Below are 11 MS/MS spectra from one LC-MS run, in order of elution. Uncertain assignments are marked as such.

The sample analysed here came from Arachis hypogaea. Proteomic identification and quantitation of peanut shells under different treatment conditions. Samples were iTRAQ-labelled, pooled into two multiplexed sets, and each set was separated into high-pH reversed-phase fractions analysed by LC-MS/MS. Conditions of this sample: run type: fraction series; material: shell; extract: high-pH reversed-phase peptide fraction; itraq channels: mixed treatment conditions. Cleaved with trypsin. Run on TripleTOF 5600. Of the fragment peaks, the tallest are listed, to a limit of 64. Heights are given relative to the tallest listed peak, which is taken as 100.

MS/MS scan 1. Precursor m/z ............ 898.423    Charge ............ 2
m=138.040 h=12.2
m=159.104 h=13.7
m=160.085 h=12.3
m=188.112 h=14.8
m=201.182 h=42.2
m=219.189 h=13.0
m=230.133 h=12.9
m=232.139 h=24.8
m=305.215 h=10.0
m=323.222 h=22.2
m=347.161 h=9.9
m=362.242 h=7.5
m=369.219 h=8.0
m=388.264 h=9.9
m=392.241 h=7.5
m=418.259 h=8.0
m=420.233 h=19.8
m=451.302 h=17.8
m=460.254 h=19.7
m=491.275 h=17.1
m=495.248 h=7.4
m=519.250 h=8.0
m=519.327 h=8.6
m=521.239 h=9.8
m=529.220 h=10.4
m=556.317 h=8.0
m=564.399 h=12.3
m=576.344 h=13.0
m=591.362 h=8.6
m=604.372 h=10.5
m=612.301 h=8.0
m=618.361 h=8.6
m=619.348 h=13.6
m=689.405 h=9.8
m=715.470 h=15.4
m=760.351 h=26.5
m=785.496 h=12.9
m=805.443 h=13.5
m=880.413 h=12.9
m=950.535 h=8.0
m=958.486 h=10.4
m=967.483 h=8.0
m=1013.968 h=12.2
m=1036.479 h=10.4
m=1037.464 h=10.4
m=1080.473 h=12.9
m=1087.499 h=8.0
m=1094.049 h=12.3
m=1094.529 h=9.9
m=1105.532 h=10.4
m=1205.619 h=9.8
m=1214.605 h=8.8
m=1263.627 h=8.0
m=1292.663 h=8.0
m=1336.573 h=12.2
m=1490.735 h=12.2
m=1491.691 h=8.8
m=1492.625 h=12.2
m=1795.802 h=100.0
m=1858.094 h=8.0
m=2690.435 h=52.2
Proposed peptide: [iTRAQ8plex]-DAIEGMN[Deamidated]GQN[Deamidated]LDGR
Confidence: fairly confident
Close rivals: -
Marked peaks: 232.139 = y2 | 347.161 = y3 | 392.241 = a1 | 420.233 = b1 | 460.254 = y4 | 491.275 = b2 | 604.372 = b3 | 760.351 = y7 | 1036.479 = b7 | 1336.573 = b10

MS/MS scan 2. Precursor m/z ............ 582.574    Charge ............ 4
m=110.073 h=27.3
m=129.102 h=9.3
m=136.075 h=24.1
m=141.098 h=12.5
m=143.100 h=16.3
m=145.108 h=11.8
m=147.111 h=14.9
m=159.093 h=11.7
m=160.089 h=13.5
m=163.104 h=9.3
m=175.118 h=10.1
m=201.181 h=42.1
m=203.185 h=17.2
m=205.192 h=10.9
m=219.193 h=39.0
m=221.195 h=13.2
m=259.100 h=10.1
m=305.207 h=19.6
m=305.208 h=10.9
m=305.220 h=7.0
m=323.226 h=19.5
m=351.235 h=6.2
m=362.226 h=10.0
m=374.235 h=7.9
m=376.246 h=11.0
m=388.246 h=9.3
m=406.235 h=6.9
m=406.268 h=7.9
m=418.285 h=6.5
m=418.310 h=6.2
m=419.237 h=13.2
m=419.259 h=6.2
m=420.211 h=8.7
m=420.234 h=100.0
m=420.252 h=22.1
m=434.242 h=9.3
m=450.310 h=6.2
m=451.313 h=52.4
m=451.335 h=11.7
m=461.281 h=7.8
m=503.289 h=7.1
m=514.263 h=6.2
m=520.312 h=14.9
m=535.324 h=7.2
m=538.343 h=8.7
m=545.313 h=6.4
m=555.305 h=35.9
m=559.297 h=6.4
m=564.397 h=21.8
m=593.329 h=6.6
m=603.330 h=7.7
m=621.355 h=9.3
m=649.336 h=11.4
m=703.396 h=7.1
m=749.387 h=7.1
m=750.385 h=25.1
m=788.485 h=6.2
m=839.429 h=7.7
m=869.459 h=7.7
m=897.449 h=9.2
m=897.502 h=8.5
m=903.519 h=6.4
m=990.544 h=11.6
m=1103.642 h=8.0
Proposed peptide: [iTRAQ8plex]-TNTEFVQVLSN[Deamidated]SHLK[iTRAQ8plex] at M+1
Confidence: fairly confident
Close rivals: [iTRAQ8plex]-TNTEFVQ[Deamidated]VLSN[Deamidated]SHLK[iTRAQ8plex] [doubtful]
Marked peaks for the leading candidate: 110.073 = imm(H) | 305.208 = whole tag | 351.235 = y3++ | 451.313 = y1 | 520.312 = b2 | 564.397 = y2 | 593.329 = y8-NH3++ | 603.330 = b3-H2O | 621.355 = b3 | 750.385 = b4 | 788.485 = y4 | 869.459 = a5 | 897.449 = b5 | 903.519 = y5 | 990.544 = y6 | 1103.642 = y7

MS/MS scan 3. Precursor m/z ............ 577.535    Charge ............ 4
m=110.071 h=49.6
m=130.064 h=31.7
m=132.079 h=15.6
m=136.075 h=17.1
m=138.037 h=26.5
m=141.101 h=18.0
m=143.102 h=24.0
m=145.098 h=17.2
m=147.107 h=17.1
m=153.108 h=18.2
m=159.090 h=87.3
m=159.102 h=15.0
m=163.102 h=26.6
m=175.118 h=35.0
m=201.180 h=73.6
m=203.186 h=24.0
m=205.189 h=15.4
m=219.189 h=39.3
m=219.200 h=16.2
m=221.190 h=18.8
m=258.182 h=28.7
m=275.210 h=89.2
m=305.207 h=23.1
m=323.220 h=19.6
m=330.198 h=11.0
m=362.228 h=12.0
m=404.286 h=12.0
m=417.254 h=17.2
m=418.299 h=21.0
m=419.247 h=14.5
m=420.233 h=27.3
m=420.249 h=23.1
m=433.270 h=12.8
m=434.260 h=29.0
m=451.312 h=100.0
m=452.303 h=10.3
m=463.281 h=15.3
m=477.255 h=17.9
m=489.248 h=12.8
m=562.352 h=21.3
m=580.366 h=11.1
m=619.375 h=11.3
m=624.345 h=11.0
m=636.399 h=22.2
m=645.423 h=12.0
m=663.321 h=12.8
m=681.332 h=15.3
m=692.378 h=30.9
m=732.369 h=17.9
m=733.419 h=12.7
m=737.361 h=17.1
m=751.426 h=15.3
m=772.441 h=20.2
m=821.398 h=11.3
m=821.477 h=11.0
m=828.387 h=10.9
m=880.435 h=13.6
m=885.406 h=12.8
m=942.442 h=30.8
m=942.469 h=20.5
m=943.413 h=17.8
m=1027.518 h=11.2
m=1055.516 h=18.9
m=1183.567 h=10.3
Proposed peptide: [iTRAQ8plex]-DC[Carbamidomethyl]TFGGIWSGGGGN[Deamidated]GQK[iTRAQ8plex]
Confidence: fairly confident
Close rivals: -
Marked peaks: 159.090 = imm(W) | 451.312 = y1 | 562.352 = y2-NH3 | 619.375 = y3-NH3 | 636.399 = y3 | 733.419 = y4-H2O | 751.426 = y4 | 828.387 = b4 | 885.406 = b5 | 942.442 = b6 | 1027.518 = a7 | 1055.516 = b7

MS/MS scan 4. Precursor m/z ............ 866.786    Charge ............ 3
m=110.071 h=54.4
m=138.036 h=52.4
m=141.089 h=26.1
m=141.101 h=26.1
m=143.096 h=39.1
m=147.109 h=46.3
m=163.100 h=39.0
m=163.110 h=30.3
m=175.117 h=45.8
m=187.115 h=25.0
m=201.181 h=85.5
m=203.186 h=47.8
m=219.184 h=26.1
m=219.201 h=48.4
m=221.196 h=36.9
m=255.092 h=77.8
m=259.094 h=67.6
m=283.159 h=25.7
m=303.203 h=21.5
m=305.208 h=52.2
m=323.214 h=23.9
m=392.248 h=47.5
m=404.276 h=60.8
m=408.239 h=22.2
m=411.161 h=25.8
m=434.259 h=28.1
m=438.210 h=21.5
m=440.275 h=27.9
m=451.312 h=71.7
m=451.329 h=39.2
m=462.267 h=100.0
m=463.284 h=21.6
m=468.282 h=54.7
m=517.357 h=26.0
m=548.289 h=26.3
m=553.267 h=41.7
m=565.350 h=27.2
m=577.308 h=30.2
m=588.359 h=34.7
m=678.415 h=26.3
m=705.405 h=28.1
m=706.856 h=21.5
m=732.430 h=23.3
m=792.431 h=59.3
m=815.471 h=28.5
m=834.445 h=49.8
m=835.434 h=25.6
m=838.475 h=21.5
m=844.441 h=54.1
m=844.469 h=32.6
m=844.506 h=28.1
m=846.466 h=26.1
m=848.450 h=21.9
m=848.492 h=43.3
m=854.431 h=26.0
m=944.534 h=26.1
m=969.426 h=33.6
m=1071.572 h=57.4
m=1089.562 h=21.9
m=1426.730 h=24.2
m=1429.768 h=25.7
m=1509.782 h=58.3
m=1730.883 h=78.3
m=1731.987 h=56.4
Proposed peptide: [iTRAQ8plex]-SPVSGNVGSPPGSVDIPAVN[Deamidated]SSIR
Confidence: leaning
Close rivals: -
Marked peaks: 175.117 = y1 | 392.248 = b1 | 462.267 = y4 | 577.308 = y11-H2O++ | 588.359 = b3 | 732.430 = b5 | 844.441 = y8 | 846.466 = b6 | 1071.572 = b9-H2O | 1509.782 = y15

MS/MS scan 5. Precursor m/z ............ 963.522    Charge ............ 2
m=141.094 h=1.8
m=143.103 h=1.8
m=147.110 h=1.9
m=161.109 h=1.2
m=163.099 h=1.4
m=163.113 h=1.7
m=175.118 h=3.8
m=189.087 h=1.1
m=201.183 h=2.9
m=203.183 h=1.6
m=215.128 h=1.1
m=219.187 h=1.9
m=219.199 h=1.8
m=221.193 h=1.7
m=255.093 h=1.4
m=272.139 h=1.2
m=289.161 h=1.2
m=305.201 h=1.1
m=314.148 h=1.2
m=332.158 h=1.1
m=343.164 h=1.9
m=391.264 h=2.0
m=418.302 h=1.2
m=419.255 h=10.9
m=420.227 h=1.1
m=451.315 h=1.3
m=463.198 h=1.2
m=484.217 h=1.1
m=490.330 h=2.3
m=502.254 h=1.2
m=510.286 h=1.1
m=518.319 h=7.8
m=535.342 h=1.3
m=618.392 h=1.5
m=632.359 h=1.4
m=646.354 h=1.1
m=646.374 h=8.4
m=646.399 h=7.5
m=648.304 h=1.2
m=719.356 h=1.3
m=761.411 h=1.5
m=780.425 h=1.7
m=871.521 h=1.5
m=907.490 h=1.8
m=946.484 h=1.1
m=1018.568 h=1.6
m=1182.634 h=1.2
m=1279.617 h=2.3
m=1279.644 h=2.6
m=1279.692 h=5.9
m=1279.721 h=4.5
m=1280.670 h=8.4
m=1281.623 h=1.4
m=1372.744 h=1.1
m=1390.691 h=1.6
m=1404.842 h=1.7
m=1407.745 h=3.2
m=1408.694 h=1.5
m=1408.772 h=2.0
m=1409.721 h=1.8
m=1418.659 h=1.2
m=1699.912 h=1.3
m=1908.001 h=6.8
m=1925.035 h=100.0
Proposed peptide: [iTRAQ8plex]-NVQPQFQFIVMNR at M+1
Confidence: fairly confident
Close rivals: -
Marked peaks: 175.118 = y1 | 272.139 = y2-NH3 | 289.161 = y2 | 391.264 = a1 | 419.255 = b1 | 490.330 = a2 | 502.254 = y4-NH3 | 518.319 = b2 | 618.392 = a3 | 632.359 = y5 | 646.374 = b3 | 907.490 = y7 | 1018.568 = b6 | 1279.644 = y10 | 1390.691 = y11-NH3 | 1407.745 = y11 | 1925.035 = precursor

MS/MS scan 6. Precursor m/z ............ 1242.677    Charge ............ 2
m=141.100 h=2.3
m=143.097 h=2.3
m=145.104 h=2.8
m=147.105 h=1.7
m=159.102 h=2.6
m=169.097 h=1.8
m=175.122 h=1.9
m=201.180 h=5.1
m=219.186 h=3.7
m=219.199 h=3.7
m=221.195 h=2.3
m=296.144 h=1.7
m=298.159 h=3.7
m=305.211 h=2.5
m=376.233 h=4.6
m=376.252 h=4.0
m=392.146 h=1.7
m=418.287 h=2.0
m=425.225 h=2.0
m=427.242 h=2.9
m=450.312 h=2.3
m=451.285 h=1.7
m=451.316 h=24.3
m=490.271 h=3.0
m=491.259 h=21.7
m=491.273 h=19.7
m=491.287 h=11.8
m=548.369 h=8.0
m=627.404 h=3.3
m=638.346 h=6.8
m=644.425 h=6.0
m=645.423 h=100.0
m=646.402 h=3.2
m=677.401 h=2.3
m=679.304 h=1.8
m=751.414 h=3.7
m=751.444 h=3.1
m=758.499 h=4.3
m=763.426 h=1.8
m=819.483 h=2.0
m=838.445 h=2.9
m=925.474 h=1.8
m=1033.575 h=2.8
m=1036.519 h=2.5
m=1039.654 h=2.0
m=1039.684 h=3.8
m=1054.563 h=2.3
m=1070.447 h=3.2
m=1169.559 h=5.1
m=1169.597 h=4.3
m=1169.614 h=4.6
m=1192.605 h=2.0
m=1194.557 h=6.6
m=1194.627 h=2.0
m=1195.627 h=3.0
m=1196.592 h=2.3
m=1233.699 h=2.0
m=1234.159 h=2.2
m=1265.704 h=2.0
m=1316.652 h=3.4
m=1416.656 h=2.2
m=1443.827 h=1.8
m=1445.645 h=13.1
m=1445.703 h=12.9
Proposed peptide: [iTRAQ8plex]-AN[Deamidated]FLSSEDFEPALIPPK[iTRAQ8plex]
Confidence: confident
Close rivals: -
Marked peaks: 169.097 = int(PA) | 305.211 = whole tag | 376.252 = b1 | 392.146 = int(EDF) | 451.316 = y1 | 491.273 = b2 | 548.369 = y2 | 638.346 = b3 | 645.423 = y3 | 751.444 = b4 | 758.499 = y4 | 838.445 = b5 | 1036.519 = b7-H2O | 1039.684 = y7 | 1169.559 = b8 | 1234.159 = precursor-NH3++ | 1316.652 = b9 | 1445.645 = b10

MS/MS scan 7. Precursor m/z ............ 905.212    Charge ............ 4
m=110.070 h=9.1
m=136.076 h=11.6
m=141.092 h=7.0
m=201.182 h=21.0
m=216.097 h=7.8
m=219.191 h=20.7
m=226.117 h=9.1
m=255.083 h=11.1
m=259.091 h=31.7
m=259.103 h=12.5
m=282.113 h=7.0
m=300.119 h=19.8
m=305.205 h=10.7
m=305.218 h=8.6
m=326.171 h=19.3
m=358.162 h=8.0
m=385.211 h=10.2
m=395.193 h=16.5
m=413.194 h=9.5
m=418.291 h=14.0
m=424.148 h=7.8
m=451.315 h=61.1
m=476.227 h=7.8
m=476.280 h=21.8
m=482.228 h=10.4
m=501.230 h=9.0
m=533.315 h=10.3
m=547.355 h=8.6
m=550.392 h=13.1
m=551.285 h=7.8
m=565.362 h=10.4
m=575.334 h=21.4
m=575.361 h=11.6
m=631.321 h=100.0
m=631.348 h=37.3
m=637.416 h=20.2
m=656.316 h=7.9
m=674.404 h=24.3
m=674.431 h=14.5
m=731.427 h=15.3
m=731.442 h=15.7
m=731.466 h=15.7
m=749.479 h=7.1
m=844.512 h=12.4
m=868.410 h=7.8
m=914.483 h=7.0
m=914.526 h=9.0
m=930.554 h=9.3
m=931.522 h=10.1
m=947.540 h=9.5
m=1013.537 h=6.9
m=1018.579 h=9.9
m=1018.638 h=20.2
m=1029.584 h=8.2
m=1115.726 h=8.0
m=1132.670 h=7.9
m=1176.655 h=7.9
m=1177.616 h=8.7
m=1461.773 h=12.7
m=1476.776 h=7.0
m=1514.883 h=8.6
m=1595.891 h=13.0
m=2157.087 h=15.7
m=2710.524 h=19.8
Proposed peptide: [iTRAQ8plex]-GNVVGLSQN[Deamidated]TGEPIDPQMEGIFDNYSVK[iTRAQ8plex]
Confidence: tentative
Close rivals: [iTRAQ8plex]-GNVVGLSQNTGEPIDPQMEGIFDNYSVK[iTRAQ8plex] at M+1 [doubtful]; [iTRAQ8plex]-GNVVGLSQ[Deamidated]NTGEPIDPQMEGIFDNYSVK[iTRAQ8plex] [doubtful]; [iTRAQ8plex]-GNVVGLSQNTGEPIDPQMEGIFDN[Deamidated]YSVK[iTRAQ8plex] [doubtful]
Marked peaks for the leading candidate: 136.076 = imm(Y) | 326.171 = int(PID) | 451.315 = y1 | 476.280 = b2 | 547.355 = a3 | 550.392 = y2 | 551.285 = int(PIDPQ) | 575.334 = b3 | 637.416 = y3 | 674.404 = b4 | 731.442 = b5 | 844.512 = b6 | 914.526 = y5 | 1461.773 = b12 | 2157.087 = y16

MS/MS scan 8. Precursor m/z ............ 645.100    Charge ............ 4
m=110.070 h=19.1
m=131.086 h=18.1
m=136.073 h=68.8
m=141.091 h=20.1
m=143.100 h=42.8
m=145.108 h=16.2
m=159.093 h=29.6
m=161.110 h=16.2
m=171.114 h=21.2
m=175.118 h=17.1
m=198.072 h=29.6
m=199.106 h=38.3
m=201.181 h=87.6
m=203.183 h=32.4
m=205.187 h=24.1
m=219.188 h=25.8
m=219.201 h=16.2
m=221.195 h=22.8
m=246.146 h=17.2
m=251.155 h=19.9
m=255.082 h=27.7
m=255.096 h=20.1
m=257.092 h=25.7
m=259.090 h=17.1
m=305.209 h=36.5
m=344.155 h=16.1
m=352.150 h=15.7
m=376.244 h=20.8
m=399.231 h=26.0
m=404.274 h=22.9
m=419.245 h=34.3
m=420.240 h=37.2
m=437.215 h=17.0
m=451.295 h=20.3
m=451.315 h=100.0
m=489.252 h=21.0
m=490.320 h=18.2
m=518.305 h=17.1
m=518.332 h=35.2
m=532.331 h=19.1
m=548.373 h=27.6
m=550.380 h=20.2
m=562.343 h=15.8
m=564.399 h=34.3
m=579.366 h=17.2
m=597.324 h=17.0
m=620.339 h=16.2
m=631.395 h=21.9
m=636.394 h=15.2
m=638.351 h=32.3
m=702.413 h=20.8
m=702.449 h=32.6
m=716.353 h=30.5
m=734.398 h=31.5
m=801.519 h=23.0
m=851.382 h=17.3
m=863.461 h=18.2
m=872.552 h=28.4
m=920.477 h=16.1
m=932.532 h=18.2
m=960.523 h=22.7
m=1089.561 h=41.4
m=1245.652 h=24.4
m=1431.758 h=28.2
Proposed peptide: [iTRAQ8plex]-AVSATQ[Deamidated]PPSTAQSNNAAQPK[iTRAQ8plex]
Confidence: tentative
Close rivals: -
Marked peaks: 305.209 = whole tag | 376.244 = b1 | 451.315 = y1 | 548.373 = y2 | 562.343 = b3 | 863.461 = b6 | 932.532 = y6 | 960.523 = b7 | 1245.652 = b10

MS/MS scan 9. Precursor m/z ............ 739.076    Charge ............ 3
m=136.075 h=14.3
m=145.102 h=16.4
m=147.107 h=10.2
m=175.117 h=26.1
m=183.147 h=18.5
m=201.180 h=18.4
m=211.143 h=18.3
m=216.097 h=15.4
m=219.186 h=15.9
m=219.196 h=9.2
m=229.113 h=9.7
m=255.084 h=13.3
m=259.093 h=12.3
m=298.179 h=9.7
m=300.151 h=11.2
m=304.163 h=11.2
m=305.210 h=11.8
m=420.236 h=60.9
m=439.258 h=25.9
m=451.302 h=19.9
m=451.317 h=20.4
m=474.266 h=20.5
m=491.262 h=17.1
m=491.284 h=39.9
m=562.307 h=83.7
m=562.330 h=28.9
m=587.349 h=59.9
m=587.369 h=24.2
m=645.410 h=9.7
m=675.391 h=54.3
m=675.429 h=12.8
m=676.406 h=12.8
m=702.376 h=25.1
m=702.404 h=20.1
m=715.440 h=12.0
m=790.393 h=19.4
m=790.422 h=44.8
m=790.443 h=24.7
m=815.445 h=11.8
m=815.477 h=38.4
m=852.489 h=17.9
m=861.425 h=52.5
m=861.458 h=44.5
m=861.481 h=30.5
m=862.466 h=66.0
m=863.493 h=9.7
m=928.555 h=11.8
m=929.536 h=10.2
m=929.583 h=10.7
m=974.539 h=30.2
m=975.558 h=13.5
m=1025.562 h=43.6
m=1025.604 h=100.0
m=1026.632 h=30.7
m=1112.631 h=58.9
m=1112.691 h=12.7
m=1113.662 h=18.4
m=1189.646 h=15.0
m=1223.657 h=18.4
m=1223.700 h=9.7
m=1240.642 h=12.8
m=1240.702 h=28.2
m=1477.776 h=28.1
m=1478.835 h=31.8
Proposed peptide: [iTRAQ8plex]-DAALN[Deamidated]AIQSPLLDIGIER at M+1
Confidence: fairly confident
Close rivals: -
Marked peaks: 175.117 = y1 | 183.147 = int(PL-CO) | 211.143 = int(PL) | 216.097 = int(QS) | 304.163 = y2 | 305.210 = whole tag | 420.236 = b1 | 474.266 = y4 | 491.284 = b2 | 562.307 = b3 | 587.349 = y5 | 675.391 = b4 | 702.376 = y6 | 790.422 = b5 | 815.477 = y7 | 861.458 = b6 | 862.466 = y16++ | 928.555 = y8 | 974.539 = b7 | 1025.604 = y9 | 1112.631 = y10 | 1189.646 = b9 | 1223.657 = y11-NH3 | 1240.702 = y11

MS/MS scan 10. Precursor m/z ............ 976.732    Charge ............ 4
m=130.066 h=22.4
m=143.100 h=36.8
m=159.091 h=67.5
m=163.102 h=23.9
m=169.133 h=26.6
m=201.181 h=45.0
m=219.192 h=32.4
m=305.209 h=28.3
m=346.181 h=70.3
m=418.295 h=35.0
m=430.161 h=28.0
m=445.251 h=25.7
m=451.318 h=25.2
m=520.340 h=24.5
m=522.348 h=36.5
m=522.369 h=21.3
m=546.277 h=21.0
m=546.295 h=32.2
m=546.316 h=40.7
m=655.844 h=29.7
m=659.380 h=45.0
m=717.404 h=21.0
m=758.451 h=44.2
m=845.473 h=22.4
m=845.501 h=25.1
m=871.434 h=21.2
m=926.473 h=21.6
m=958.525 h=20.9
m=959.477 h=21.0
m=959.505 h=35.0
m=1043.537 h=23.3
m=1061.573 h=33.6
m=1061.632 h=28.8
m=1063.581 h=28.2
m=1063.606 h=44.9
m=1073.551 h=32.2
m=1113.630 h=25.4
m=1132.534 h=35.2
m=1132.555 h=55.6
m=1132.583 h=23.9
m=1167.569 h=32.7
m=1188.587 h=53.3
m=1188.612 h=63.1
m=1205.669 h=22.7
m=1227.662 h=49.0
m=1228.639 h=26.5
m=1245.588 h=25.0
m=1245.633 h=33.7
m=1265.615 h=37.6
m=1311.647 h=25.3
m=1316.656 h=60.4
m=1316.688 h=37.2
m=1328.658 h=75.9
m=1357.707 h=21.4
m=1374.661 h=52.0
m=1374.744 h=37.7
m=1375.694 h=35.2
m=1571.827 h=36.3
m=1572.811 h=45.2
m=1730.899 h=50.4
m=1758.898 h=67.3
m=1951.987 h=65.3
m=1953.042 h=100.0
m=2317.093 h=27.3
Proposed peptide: [iTRAQ8plex]-YRPSSAFNTPFWTTN[Deamidated]SGNPVWN[Deamidated]NNSVLTVGNR
Confidence: doubtful
Close rivals: [iTRAQ8plex]-YRPSSAFNTPFWTTNSGN[Deamidated]PVWN[Deamidated]NNSVLTVGNR [doubtful]; [iTRAQ8plex]-YRPSSAFN[Deamidated]TPFWTTNSGNPVWN[Deamidated]NNSVLTVGNR [doubtful]; [iTRAQ8plex]-YRPSSAFNTPFWTTN[Deamidated]SGNPVWNNN[Deamidated]SVLTVGNR [doubtful]
Marked peaks for the leading candidate: 159.091 = imm(W) | 305.209 = whole tag | 346.181 = y3 | 445.251 = y4 | 546.295 = y5 | 655.844 = b9-H2O++ | 659.380 = y6 | 758.451 = y7 | 845.473 = y8 | 871.434 = y16++ | 1073.551 = y10 | 1167.569 = b18++ | 1188.587 = y11 | 1227.662 = b8 | 1265.615 = b20++ | 1311.647 = b9-NH3 | 1374.661 = y12 | 1572.811 = b11 | 1730.899 = a12 | 1758.898 = b12 | 2317.093 = b18-NH3

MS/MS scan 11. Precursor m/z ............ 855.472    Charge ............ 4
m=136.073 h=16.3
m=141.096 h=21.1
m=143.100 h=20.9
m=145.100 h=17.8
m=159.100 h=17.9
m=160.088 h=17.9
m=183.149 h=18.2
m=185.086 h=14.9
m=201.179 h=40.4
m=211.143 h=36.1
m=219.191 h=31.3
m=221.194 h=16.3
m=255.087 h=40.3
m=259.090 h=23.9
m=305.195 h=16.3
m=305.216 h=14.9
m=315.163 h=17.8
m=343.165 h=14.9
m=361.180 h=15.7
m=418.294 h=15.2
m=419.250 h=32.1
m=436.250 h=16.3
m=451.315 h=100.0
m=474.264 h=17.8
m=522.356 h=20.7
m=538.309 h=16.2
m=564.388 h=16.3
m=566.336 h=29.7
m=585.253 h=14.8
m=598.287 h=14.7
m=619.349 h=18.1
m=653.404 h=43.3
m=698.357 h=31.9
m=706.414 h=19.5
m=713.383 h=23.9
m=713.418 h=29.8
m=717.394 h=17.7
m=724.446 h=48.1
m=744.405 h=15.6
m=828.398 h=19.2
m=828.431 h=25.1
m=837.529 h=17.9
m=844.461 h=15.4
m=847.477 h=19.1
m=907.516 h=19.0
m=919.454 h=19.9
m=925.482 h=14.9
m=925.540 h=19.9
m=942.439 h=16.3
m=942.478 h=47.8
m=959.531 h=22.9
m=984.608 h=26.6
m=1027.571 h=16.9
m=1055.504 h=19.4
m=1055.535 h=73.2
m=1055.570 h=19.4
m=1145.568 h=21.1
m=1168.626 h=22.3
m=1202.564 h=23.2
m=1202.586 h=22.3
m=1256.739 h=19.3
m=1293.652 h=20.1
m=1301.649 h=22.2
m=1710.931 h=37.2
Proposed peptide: [iTRAQ8plex]-NFFNN[Deamidated]LLNDLPILTGESNLFIATTK[iTRAQ8plex]
Confidence: tentative
Close rivals: [iTRAQ8plex]-NFFN[Deamidated]NLLNDLPILTGESNLFIATTK[iTRAQ8plex] [doubtful]
Marked peaks for the leading candidate: 315.163 = int(SNL) | 419.250 = b1 | 451.315 = y1 | 653.404 = y3 | 713.383 = b3 | 724.446 = y4 | 837.529 = y5 | 942.478 = b5 | 984.608 = y6 | 1055.535 = b6 | 1168.626 = b7